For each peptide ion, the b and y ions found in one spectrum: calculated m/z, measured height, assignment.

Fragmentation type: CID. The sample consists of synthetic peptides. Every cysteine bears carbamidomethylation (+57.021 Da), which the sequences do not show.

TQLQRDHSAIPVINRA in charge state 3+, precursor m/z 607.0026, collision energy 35
230.114 1 b(2)
237.145 1 y(4)^2
246.156 1 y(2)
314.182 1 b(5)^2
335.206 11 y(6)^2
343.198 1 b(3)
360.199 1 y(3)
391.748 1 y(7)^2
427.266 1 y(8)^2
440.225 6 b(7)^2
470.782 1 y(9)^2
471.256 1 b(4)
473.283 8 y(4)
483.741 8 b(8)^2
519.260 35 b(9)^2
539.312 3 y(10)^2
572.352 6 y(5)
575.802 60 b(10)^2
596.825 1 y(11)^2
624.328 2 b(11)^2
627.357 1 b(5)
669.404 100 y(6)
673.862 2 b(12)^2
674.876 2 y(12)^2
730.404 2 b(13)^2
738.905 3 y(13)^2
742.384 2 b(6)
782.488 7 y(7)
787.426 2 b(14)^2
795.447 12 y(14)^2
853.525 4 y(8)
859.476 1 y(15)^2
865.476 1 b(15)^2
879.443 2 b(7)
940.557 3 y(9)
966.475 1 b(8)
1037.512 1 b(9)
1077.616 1 y(10)
1150.596 6 b(10)
1346.718 1 b(12)

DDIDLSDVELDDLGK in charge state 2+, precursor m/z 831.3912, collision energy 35
317.218 5 y(3)
344.145 10 b(3)
395.203 1 y(7)^2
432.245 10 y(4)
444.737 1 y(8)^2
459.172 23 b(4)
502.251 1 y(9)^2
547.272 24 y(5)
572.256 26 b(5)
602.309 3 y(11)^2
659.288 14 b(6)
660.356 38 y(6)
716.364 19 y(13)^2
773.878 6 y(14)^2
774.315 22 b(7)
789.399 70 y(7)
873.384 31 b(8)
888.467 25 y(8)
1002.426 19 b(9)
1003.494 44 y(9)
1090.526 100 y(10)
1115.510 17 b(10)
1203.610 22 y(11)
1230.537 8 b(11)
1318.637 28 y(12)
1345.564 4 b(12)
1431.721 1 y(13)
1458.648 11 b(13)
1515.670 5 b(14)

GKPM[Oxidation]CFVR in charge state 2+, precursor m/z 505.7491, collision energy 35
175.119 3 y(1)
186.124 7 b(2)
215.610 1 b(4)^2
274.187 1 y(2)
283.176 2 b(3)
291.147 1 y(4)^2
364.665 1 y(5)^2
369.159 1 b(6)^2
413.191 100 y(6)^2
418.693 1 b(7)^2
421.256 1 y(3)
430.212 1 b(4)
477.238 42 y(7)^2
581.286 6 y(4)
590.242 1 b(5)
728.322 2 y(5)
737.311 1 b(6)
825.375 33 y(6)
836.379 2 b(7)
953.470 1 y(7)

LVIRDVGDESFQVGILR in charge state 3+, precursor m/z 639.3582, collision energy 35
201.147 1 y(3)^2
213.160 2 b(2)
279.192 1 y(5)^2
288.203 15 y(2)
299.190 1 b(5)^2
326.244 1 b(3)
343.221 5 y(6)^2
377.235 1 b(7)^2
401.287 15 y(3)
416.756 9 y(7)^2
434.748 3 b(8)^2
458.309 100 y(4)
460.272 6 y(8)^2
482.345 1 b(4)
499.269 10 b(9)^2
524.793 2 y(9)^2
542.785 23 b(10)^2
557.377 57 y(5)
582.306 3 y(10)^2
597.372 3 b(5)
610.817 3 y(11)^2
616.320 22 b(11)^2
660.351 2 y(12)^2
680.349 41 b(12)^2
685.436 45 y(6)
696.440 7 b(6)
717.865 1 y(13)^2
753.462 4 b(7)
758.394 31 b(14)^2
795.915 2 y(14)^2
832.504 12 y(7)
852.457 18 y(15)^2
868.489 5 b(8)
871.478 17 b(16)^2
901.992 2 y(16)^2
919.536 7 y(8)
997.531 8 b(9)
1048.579 1 y(9)
1084.563 10 b(10)
1220.627 1 y(11)
1231.632 4 b(11)
1359.690 1 b(12)
1458.759 1 b(13)
1515.780 1 b(14)

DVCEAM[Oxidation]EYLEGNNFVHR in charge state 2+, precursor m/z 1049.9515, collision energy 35
312.178 9 y(2)
375.133 2 b(3)
411.246 10 y(3)
504.176 3 b(4)
543.278 1 y(9)^2
558.315 12 y(4)
575.213 7 b(5)
672.358 18 y(5)
689.331 1 y(11)^2
722.248 5 b(6)
762.849 3 y(12)^2
786.401 16 y(6)
798.367 14 y(13)^2
843.422 100 y(7)
851.291 12 b(7)
862.888 4 y(14)^2
942.904 36 y(15)^2
972.465 71 y(8)
992.438 37 y(16)^2
1014.354 27 b(8)
1085.549 47 y(9)
1127.438 13 b(9)
1248.612 42 y(10)
1256.481 17 b(10)
1313.502 2 b(11)
1377.655 21 y(11)
1427.545 2 b(12)
1524.690 14 y(12)
1541.588 1 b(13)
1595.727 6 y(13)
1688.657 4 b(14)
1724.770 3 y(14)
1787.725 3 b(15)
1924.784 9 b(16)

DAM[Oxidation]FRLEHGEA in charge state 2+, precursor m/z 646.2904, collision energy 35
187.071 1 b(2)
219.098 1 y(2)
276.119 1 y(3)
328.156 1 y(6)^2
334.107 1 b(3)
406.206 1 y(7)^2
413.178 18 y(4)
440.205 1 b(7)^2
479.741 2 y(8)^2
481.175 1 b(4)
508.735 27 b(8)^2
537.245 17 b(9)^2
542.221 2 y(5)
553.258 9 y(9)^2
588.777 40 y(10)^2
601.767 100 b(10)^2
637.276 29 b(5)
655.305 2 y(6)
750.360 5 b(6)
811.406 3 y(7)
879.403 33 b(7)
958.474 6 y(8)
1016.462 13 b(8)
1073.483 2 b(9)
1105.510 1 y(9)
1202.526 1 b(10)

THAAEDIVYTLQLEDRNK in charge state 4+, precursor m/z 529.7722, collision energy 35
178.099 1 y(4)^3
191.098 1 b(4)^2
209.132 1 y(3)^2
221.114 1 y(5)^3
239.114 1 b(2)
255.619 1 b(5)^2
261.156 1 y(2)
301.495 1 y(7)^3
310.151 1 b(3)
313.132 2 b(6)^2
331.167 1 y(5)^2
339.189 1 y(8)^3
369.674 21 b(7)^2
372.872 1 y(9)^3
381.188 1 b(4)
387.709 1 y(6)^2
417.257 3 y(3)
419.209 21 b(8)^2
427.226 16 y(10)^3
451.738 3 y(7)^2
460.249 32 y(11)^3
497.944 7 y(12)^3
500.740 7 b(9)^2
508.280 9 y(8)^2
510.231 5 b(5)
536.286 1 y(13)^3
551.264 2 b(10)^2
558.804 9 y(9)^2
579.300 1 y(14)^3
607.806 2 b(11)^2
619.311 2 b(16)^3
625.258 15 b(6)
640.336 100 y(10)^2
671.836 2 b(12)^2
672.345 3 y(17)^3
689.870 62 y(11)^2
728.378 1 b(13)^2
738.342 27 b(7)
746.412 3 y(12)^2
774.410 1 y(6)
803.925 1 y(13)^2
837.410 5 b(8)
850.412 1 b(15)^2
868.447 1 y(14)^2
902.469 1 y(7)
928.463 1 b(16)^2
1000.473 1 b(9)

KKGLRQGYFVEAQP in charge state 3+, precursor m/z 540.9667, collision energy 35
214.155 1 b(4)^2
244.129 1 y(2)
257.197 1 b(2)
292.206 1 b(5)^2
314.219 1 b(3)
315.166 1 y(3)
356.235 1 b(6)^2
384.746 1 b(7)^2
427.303 1 b(4)
444.209 1 y(4)
466.277 12 b(8)^2
539.811 1 b(9)^2
543.277 1 y(5)
583.404 1 b(5)
589.346 5 b(10)^2
597.799 1 y(10)^2
653.867 15 b(11)^2
654.341 17 y(11)^2
682.852 1 y(12)^2
689.385 21 b(12)^2
690.346 23 y(6)
711.462 1 b(6)
746.899 1 y(13)^2
753.415 100 b(13)^2
768.484 1 b(7)
853.409 1 y(7)
910.430 1 y(8)
931.547 1 b(8)
1038.489 1 y(9)
1078.616 1 b(9)
1177.684 1 b(10)
1306.727 1 b(11)
1307.674 1 y(11)
1377.764 1 b(12)